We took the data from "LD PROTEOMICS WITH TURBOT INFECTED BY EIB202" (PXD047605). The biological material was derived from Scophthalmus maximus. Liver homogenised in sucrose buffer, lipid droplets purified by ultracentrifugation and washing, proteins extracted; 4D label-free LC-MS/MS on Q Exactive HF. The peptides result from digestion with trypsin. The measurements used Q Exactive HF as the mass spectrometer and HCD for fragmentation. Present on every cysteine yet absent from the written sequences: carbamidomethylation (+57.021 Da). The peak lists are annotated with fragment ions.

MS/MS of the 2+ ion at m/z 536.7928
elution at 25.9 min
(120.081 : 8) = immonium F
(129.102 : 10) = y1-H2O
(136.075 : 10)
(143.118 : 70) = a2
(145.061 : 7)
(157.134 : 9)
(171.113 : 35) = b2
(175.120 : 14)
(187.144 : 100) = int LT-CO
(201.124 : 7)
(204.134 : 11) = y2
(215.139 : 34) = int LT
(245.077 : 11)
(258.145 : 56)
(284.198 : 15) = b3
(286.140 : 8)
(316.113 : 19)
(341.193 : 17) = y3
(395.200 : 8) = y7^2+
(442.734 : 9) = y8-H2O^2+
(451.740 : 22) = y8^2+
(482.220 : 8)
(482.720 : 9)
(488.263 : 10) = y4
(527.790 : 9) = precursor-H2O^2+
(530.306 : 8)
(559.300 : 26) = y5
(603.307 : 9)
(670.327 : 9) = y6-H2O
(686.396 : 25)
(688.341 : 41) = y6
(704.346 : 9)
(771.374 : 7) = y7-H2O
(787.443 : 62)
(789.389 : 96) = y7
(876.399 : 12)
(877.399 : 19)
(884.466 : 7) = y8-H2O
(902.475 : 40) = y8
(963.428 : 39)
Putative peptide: GLLTEAFHGK [confident, 99%]
Modifications: none | Precursor error: -0.2 ppm | Share of listed intensity explained: 63% | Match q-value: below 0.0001 | Measured neutral mass: 1071.571 Da | Stretches of unproven order: G1-L2, G9-K10